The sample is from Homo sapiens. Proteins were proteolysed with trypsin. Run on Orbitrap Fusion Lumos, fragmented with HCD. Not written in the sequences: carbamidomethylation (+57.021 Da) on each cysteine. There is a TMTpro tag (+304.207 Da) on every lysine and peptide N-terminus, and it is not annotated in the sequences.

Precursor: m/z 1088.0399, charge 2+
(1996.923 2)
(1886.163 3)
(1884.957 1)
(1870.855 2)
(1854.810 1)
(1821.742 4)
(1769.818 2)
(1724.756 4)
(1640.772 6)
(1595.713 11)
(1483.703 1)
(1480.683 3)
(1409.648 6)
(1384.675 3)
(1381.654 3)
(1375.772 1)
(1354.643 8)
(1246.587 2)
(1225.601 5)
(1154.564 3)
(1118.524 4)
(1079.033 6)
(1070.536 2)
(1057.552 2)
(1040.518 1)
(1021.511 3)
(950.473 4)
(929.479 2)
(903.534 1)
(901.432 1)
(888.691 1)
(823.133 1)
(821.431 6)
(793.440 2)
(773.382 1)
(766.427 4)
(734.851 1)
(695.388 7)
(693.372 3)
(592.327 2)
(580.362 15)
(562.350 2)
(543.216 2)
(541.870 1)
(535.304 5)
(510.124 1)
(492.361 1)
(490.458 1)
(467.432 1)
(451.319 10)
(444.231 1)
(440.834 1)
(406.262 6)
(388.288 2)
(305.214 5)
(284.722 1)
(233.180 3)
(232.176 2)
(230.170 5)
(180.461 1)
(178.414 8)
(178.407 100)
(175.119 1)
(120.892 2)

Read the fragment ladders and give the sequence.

From precursor m/z 1088.0399 and charge 2+, the neutral mass comes to 2174.065 Da.

The y series is read from the C-terminus and starts from water plus a proton (19.018):
y1 451.319: +432.301 = K(+304.21)
y2 580.362: +129.043 = E
y3 695.388: +115.026 = D
y4 766.427: +71.039 = A
y6 1057.552: +291.125 = possibly Q + Y
y7 1154.564: +97.012 = D(-18.01)
y8 1225.601: +71.037 = A
y9 1354.643: +129.042 = E
y? 1640.772: +286.129 = a gap, not read here
y? 1769.818: +129.046 = E
MH+ minus the last y ion: 405.25 = T with the terminal +304.21

b series, read from the N-terminus, beginning at a proton (1.007):
b1 406.262: +405.255 = T with the terminal +304.21
b2 535.304: +129.042 = E
b3 592.327: +57.023 = G
b4 693.372: +101.045 = T
b5 821.431: +128.059 = Q
b6 950.473: +129.042 = E
b7 1021.511: +71.038 = A
b8 1118.524: +97.013 = D(-18.01)
b9 1246.587: +128.063 = Q
b10 1409.648: +163.061 = Y
b11 1480.683: +71.035 = A
b12 1595.713: +115.030 = D
b13 1724.756: +129.043 = E
Last b -> MH+ - H2O (whole peptide): 432.31 = K(+304.21)

We match the spectrum to TEGTQEAD(-h2o)QYADEK, calculated mass 2174.062 Da.

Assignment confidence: good
Marked peaks:
| m/z | ion |
|---|---|
| 305.214 | cleaved tag |
| 406.262 | b1 |
| 451.319 | y1 |
| 535.304 | b2 |
| 562.350 | y2-H2O |
| 580.362 | y2 |
| 592.327 | b3 |
| 693.372 | b4 |
| 695.388 | y3 |
| 766.427 | y4 |
| 793.440 | a5 |
| 821.431 | b5 |
| 950.473 | b6 |
| 1021.511 | b7 |
| 1040.518 | y6-NH3 |
| 1057.552 | y6 |
| 1079.033 | p-H2O^2+ |
| 1118.524 | b8 |
| 1154.564 | y7 |
| 1225.601 | y8 |
| 1246.587 | b9 |
| 1354.643 | y9 |
| 1381.654 | a10 |
| 1409.648 | b10 |
| 1480.683 | b11 |
| 1595.713 | b12 |
| 1640.772 | y12 |
| 1724.756 | b13 |
| 1769.818 | y13 |